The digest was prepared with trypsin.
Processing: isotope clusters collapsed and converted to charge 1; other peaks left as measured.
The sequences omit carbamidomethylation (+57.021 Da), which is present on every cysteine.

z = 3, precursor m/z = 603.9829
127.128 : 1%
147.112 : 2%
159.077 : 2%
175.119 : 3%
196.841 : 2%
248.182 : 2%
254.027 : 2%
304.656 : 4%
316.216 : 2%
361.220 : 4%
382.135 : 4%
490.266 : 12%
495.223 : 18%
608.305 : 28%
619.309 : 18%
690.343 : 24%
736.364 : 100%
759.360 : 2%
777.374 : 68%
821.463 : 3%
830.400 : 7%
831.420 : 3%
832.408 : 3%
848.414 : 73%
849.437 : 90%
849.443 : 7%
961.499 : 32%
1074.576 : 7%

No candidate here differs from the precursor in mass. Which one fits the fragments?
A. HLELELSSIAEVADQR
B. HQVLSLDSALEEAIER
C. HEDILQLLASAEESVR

Choice C, HEDILQLLASAEESVR.

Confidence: secure
Marked peaks:
  736.364 b6+
  848.414 y8+
  777.374 y7+
  961.499 y9+
  608.305 b5+
  690.343 y6+
  619.309 y5+
  495.223 b4+
  490.266 y4+
  1074.576 y10+
  830.400 y8-H2O+
  849.443 b7+
  382.135 b3+
  304.656 b5++
  361.220 y3+
  175.119 y1+
  759.360 y7-H2O+
  159.077 internal-AS